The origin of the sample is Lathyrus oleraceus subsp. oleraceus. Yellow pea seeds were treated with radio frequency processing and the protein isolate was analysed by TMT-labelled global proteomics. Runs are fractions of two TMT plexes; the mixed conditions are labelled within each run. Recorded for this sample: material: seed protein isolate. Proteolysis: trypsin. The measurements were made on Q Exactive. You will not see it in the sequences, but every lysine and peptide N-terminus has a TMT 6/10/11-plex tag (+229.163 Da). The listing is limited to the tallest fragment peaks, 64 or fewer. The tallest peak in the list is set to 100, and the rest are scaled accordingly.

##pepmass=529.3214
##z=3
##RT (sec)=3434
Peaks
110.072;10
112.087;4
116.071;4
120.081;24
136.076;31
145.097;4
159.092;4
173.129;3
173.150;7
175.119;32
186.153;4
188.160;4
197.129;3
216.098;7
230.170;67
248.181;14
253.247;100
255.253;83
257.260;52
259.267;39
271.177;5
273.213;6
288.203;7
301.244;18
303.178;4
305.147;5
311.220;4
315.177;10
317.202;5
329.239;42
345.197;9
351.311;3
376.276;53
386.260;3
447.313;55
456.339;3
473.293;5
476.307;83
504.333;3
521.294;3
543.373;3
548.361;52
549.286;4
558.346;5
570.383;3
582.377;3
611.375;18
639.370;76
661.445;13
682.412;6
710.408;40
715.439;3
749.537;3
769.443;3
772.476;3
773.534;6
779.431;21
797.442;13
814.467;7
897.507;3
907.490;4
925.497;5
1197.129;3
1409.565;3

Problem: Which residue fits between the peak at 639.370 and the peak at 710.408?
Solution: The residue mass of alanine (A) is 71.037, which matches the gap of 71.038.

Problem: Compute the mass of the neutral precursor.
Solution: 1584.942 Da, which is the difference m/z − 1.00728 multiplied by 3.

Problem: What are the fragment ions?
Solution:
120.081: imm. F
136.076: imm. Y
216.098: internal-SQ
230.170: whole tag
301.244: a1
329.239: b1
376.276: y1
447.313: y2
476.307: b2
548.361: y3
611.375: a3
639.370: b3
661.445: y4
682.412: a4
710.408: b4
769.443: a5
772.476: y5-NH3
779.431: b5-H2O
797.442: b5
897.507: a6
907.490: b6-H2O
925.497: b6

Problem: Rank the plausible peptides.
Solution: VFYASQLTAK - 0.90